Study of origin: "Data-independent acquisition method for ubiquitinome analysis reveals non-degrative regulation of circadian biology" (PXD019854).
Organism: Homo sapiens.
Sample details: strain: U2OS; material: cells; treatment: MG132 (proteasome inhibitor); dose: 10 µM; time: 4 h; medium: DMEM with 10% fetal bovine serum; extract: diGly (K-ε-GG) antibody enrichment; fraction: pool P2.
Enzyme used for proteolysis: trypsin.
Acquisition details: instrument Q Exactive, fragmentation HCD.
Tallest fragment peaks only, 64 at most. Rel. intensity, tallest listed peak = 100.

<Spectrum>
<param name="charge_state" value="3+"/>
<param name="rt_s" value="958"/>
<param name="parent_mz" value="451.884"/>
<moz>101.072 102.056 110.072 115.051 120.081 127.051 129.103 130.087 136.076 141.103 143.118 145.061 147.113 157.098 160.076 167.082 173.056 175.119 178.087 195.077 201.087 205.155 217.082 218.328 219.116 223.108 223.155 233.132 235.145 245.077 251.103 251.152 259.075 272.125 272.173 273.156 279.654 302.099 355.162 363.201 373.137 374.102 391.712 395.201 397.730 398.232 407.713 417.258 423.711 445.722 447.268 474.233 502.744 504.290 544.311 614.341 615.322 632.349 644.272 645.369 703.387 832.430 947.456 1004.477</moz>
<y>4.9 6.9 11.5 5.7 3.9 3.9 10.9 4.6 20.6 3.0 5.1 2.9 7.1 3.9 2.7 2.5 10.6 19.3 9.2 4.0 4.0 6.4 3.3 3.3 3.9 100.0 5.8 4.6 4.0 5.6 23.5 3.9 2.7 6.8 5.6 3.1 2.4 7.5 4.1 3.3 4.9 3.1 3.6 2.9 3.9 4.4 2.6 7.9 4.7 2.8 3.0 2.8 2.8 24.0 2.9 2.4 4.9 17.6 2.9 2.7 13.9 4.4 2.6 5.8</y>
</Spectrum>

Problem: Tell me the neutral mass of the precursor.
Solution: That works out to 1352.630 Da: (m/z − 1.00728) × 3.

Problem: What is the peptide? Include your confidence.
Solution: SYVGDEAQSK(gg)R - 99%

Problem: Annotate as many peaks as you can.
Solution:
a_2	223.108
y_3	504.290
b_2	251.103
imm. Y	136.076
y_1	175.119
y_4	632.349
y_5	703.387
VG-CO internal	129.103
GD internal	173.056
y_2	417.258
GDE internal	302.099
imm. E	102.056
VGD internal	272.125
y_8	1004.477
DE internal	245.077
imm. Q	101.072
GDEA internal	373.137
y_4-NH3	615.322
y_6	832.430
EA internal	201.087
VG internal	157.098
DE-CO internal	217.082
GD-CO internal	145.061
y_8++	502.744
y_7++	474.233
y_7	947.456
y_6-H2O++	407.713
y_4-H2O	614.341